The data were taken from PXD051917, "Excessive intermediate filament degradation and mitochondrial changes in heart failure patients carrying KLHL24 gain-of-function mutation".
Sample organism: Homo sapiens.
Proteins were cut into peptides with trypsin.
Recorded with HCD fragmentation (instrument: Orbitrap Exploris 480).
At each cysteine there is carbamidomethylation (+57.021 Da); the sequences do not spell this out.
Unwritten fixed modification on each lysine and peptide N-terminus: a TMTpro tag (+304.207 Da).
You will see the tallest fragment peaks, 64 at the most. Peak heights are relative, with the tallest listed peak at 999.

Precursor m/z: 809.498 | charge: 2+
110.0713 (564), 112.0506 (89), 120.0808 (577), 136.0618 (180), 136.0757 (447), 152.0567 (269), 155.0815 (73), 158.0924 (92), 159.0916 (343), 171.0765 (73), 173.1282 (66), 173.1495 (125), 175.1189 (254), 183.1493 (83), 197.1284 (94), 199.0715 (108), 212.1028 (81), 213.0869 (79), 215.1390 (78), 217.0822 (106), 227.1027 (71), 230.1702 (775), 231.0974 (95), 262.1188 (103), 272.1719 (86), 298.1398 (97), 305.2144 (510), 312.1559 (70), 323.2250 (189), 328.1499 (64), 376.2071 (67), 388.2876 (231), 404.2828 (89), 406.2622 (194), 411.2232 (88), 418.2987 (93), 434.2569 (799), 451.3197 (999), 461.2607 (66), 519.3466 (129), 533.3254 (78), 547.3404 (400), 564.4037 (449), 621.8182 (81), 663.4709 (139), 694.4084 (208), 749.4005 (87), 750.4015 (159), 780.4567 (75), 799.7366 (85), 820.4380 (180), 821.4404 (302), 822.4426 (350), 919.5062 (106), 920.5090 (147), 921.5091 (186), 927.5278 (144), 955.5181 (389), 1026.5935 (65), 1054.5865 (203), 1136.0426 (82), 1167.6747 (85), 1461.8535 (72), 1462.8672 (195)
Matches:
#1 EIFNFVLK (confident, 99%)
Formula: C66[13C]14H126N12[15N]4O18; Matched intensity: 41%; Cleavages seen: 6 of 7; Organism: Homo sapiens; Order not shown by the fragments: N4-F5
Fragment ions:
110.0713 564 unknown
112.0506 89 unknown
120.0808 577 immonium F
136.0618 180 unknown
136.0757 447 unknown
152.0567 269 unknown
155.0815 73 unknown
158.0924 92 unknown
159.0916 343 unknown
171.0765 73 unknown
173.1282 66 unknown
173.1495 125 unknown
175.1189 254 unknown
183.1493 83 unknown
197.1284 94 unknown
199.0715 108 unknown
212.1028 81 unknown
213.0869 79 unknown
215.1390 78 unknown
217.0822 106 unknown
227.1027 71 unknown
230.1702 775 unknown
231.0974 95 unknown
262.1188 103 unknown
272.1719 86 unknown
298.1398 97 unknown
305.2144 510 intact tag
312.1559 70 unknown
323.2250 189 unknown
328.1499 64 unknown
376.2071 67 unknown
388.2876 231 unknown
404.2828 89 unknown
406.2622 194 a1
411.2232 88 unknown
418.2987 93 unknown
434.2569 799 b1
451.3197 999 y1
461.2607 66 unknown
519.3466 129 a2
533.3254 78 unknown
547.3404 400 b2
564.4037 449 y2
621.8182 81 unknown
663.4709 139 y3
694.4084 208 b3
749.4005 87 unknown
750.4015 159 unknown
780.4567 75 unknown
799.7366 85 unknown
820.4380 180 unknown
821.4404 302 unknown
822.4426 350 unknown
919.5062 106 unknown
920.5090 147 unknown
921.5091 186 unknown
927.5278 144 a5
955.5181 389 b5
1026.5935 65 a6
1054.5865 203 b6
1136.0426 82 unknown
1167.6747 85 b7
1461.8535 72 unknown
1462.8672 195 unknown